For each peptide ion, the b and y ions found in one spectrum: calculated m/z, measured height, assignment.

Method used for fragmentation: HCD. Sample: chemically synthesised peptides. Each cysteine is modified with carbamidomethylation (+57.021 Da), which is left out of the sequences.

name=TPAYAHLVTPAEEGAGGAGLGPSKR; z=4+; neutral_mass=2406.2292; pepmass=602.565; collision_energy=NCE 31
peak_mz:175.119 | rel:154 | assignment:y1
peak_mz:199.108 | rel:49 | assignment:b2
peak_mz:270.145 | rel:52 | assignment:b3
peak_mz:272.664 | rel:68 | assignment:y5++
peak_mz:329.206 | rel:32 | assignment:y6++
peak_mz:357.716 | rel:129 | assignment:y7++
peak_mz:393.235 | rel:78 | assignment:y8++
peak_mz:421.746 | rel:144 | assignment:y9++
peak_mz:450.257 | rel:454 | assignment:y10++
peak_mz:485.251 | rel:708 | assignment:y16+++
peak_mz:485.775 | rel:210 | assignment:y11++
peak_mz:487.299 | rel:170 | assignment:y4
peak_mz:514.286 | rel:637 | assignment:y12++
peak_mz:518.934 | rel:169 | assignment:y17+++
peak_mz:544.320 | rel:530 | assignment:y5
peak_mz:578.807 | rel:413 | assignment:y13++
peak_mz:626.322 | rel:32 | assignment:b12++
peak_mz:635.338 | rel:190 | assignment:y20+++
peak_mz:641.304 | rel:36 | assignment:b6
peak_mz:643.328 | rel:329 | assignment:y14++
peak_mz:657.404 | rel:69 | assignment:y6
peak_mz:659.017 | rel:96 | assignment:y21+++
peak_mz:678.847 | rel:220 | assignment:y15++
peak_mz:714.426 | rel:323 | assignment:y7
peak_mz:727.373 | rel:1000 | assignment:y16++
peak_mz:754.388 | rel:42 | assignment:b7
peak_mz:769.401 | rel:76 | assignment:y24+++
peak_mz:777.897 | rel:400 | assignment:y17++
peak_mz:783.383 | rel:41 | assignment:b16++
peak_mz:785.463 | rel:85 | assignment:y8
peak_mz:827.431 | rel:225 | assignment:y18++
peak_mz:842.484 | rel:151 | assignment:y9
peak_mz:853.457 | rel:64 | assignment:b8
peak_mz:883.973 | rel:140 | assignment:y19++
peak_mz:899.506 | rel:331 | assignment:y10
peak_mz:954.504 | rel:74 | assignment:b9
peak_mz:970.543 | rel:63 | assignment:y11
peak_mz:1027.564 | rel:143 | assignment:y12
peak_mz:1156.607 | rel:39 | assignment:y13

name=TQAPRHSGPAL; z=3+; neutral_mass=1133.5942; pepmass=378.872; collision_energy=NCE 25
peak_mz:132.102 | rel:582 | assignment:y1
peak_mz:203.139 | rel:90 | assignment:y2
peak_mz:230.114 | rel:432 | assignment:b2
peak_mz:300.192 | rel:30 | assignment:y3
peak_mz:301.151 | rel:142 | assignment:b3
peak_mz:346.185 | rel:29 | assignment:b6++
peak_mz:357.213 | rel:12 | assignment:y4
peak_mz:389.701 | rel:46 | assignment:b7++
peak_mz:417.733 | rel:47 | assignment:y8++
peak_mz:418.212 | rel:1000 | assignment:b8++
peak_mz:444.245 | rel:33 | assignment:y5
peak_mz:453.251 | rel:182 | assignment:y9++
peak_mz:466.738 | rel:447 | assignment:b9++
peak_mz:502.257 | rel:461 | assignment:b10++
peak_mz:517.281 | rel:33 | assignment:y10++
peak_mz:554.305 | rel:25 | assignment:b5
peak_mz:581.304 | rel:7 | assignment:y6
peak_mz:691.363 | rel:32 | assignment:b6
peak_mz:778.395 | rel:30 | assignment:b7
peak_mz:834.458 | rel:26 | assignment:y8
peak_mz:835.417 | rel:176 | assignment:b8
peak_mz:1003.507 | rel:5 | assignment:b10

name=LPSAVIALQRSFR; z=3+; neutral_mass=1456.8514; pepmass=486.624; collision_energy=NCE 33
peak_mz:175.119 | rel:28 | assignment:y1
peak_mz:211.144 | rel:33 | assignment:b2
peak_mz:298.176 | rel:8 | assignment:b3
peak_mz:322.187 | rel:3 | assignment:y2
peak_mz:369.213 | rel:3 | assignment:b4
peak_mz:403.735 | rel:10 | assignment:y6++
peak_mz:409.219 | rel:11 | assignment:y3
peak_mz:439.254 | rel:47 | assignment:y7++
peak_mz:468.282 | rel:7 | assignment:b5
peak_mz:495.796 | rel:125 | assignment:y8++
peak_mz:545.330 | rel:141 | assignment:y9++
peak_mz:565.320 | rel:2 | assignment:y4
peak_mz:580.849 | rel:308 | assignment:y10++
peak_mz:624.365 | rel:1000 | assignment:y11++
peak_mz:652.403 | rel:6 | assignment:b7
peak_mz:672.891 | rel:377 | assignment:y12++
peak_mz:693.379 | rel:3 | assignment:y5
peak_mz:806.463 | rel:3 | assignment:y6
peak_mz:877.500 | rel:10 | assignment:y7
peak_mz:990.584 | rel:9 | assignment:y8

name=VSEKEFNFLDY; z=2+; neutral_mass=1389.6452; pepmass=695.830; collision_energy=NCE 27
peak_mz:182.081 | rel:483 | assignment:y1
peak_mz:187.108 | rel:139 | assignment:b2
peak_mz:297.108 | rel:1000 | assignment:y2
peak_mz:316.150 | rel:19 | assignment:b3
peak_mz:410.192 | rel:91 | assignment:y3
peak_mz:417.703 | rel:108 | assignment:b7++
peak_mz:444.245 | rel:44 | assignment:b4
peak_mz:491.237 | rel:184 | assignment:b8++
peak_mz:547.779 | rel:26 | assignment:b9++
peak_mz:557.261 | rel:28 | assignment:y4
peak_mz:573.288 | rel:82 | assignment:b5
peak_mz:605.293 | rel:101 | assignment:b10++
peak_mz:646.296 | rel:2 | assignment:y10++
peak_mz:671.304 | rel:12 | assignment:y5
peak_mz:720.356 | rel:104 | assignment:b6
peak_mz:818.372 | rel:13 | assignment:y6
peak_mz:834.399 | rel:273 | assignment:b7
peak_mz:981.468 | rel:351 | assignment:b8
peak_mz:1075.510 | rel:23 | assignment:y8
peak_mz:1094.552 | rel:164 | assignment:b9
peak_mz:1204.552 | rel:31 | assignment:y9
peak_mz:1209.579 | rel:130 | assignment:b10
peak_mz:1291.584 | rel:40 | assignment:y10

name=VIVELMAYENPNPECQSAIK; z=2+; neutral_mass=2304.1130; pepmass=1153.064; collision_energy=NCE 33
peak_mz:147.113 | rel:97 | assignment:y1
peak_mz:213.160 | rel:513 | assignment:b2
peak_mz:260.197 | rel:57 | assignment:y2
peak_mz:312.228 | rel:218 | assignment:b3
peak_mz:418.266 | rel:135 | assignment:y4
peak_mz:441.271 | rel:499 | assignment:b4
peak_mz:546.325 | rel:94 | assignment:y5
peak_mz:554.355 | rel:282 | assignment:b5
peak_mz:685.395 | rel:148 | assignment:b6
peak_mz:706.355 | rel:241 | assignment:y6
peak_mz:756.432 | rel:152 | assignment:b7
peak_mz:932.451 | rel:750 | assignment:y8
peak_mz:997.453 | rel:111 | assignment:y17++
peak_mz:1046.494 | rel:138 | assignment:y9
peak_mz:1143.546 | rel:1000 | assignment:y10
peak_mz:1257.589 | rel:302 | assignment:y11
peak_mz:1386.632 | rel:176 | assignment:y12
peak_mz:1549.695 | rel:228 | assignment:y13
peak_mz:1620.732 | rel:168 | assignment:y14
peak_mz:1751.773 | rel:104 | assignment:y15